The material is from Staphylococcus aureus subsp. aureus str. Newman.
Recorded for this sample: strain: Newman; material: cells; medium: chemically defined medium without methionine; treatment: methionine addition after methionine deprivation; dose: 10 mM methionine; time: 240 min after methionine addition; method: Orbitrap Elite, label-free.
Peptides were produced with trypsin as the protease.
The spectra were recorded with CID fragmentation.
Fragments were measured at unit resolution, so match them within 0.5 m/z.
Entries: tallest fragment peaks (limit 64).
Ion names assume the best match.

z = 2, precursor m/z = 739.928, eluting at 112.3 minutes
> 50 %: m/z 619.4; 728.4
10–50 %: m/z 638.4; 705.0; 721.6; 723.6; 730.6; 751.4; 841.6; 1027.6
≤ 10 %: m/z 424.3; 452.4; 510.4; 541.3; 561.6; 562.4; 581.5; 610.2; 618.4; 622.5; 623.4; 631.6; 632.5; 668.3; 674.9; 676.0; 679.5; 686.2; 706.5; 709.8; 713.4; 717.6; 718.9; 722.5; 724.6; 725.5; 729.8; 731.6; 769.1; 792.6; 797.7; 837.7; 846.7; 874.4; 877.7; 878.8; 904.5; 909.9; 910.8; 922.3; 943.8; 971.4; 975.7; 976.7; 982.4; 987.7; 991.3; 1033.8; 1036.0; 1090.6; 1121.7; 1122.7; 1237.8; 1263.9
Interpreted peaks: 728.4 = y7, 841.6 = y8, 1027.6 = y9, 1237.8 = y11, 619.4 = y11^2, 676.0 = y12^2, 452.4 = b5, 638.4 = b6, 751.4 = b7, 1090.6 = b11, 1122.7 = y10-H2O, 424.3 = a5, 723.6 = a7
Best candidate: AGLPLWLPNGATIR (confidence 99%)
Modifications: none
Elemental formula: C69H111N19O17
Share of listed intensity explained: 56%
Cleavages seen: 6 of 13
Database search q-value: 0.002
Protein: Threonine--tRNA ligase (thrS, A6QHL6)
Organism: Staphylococcus aureus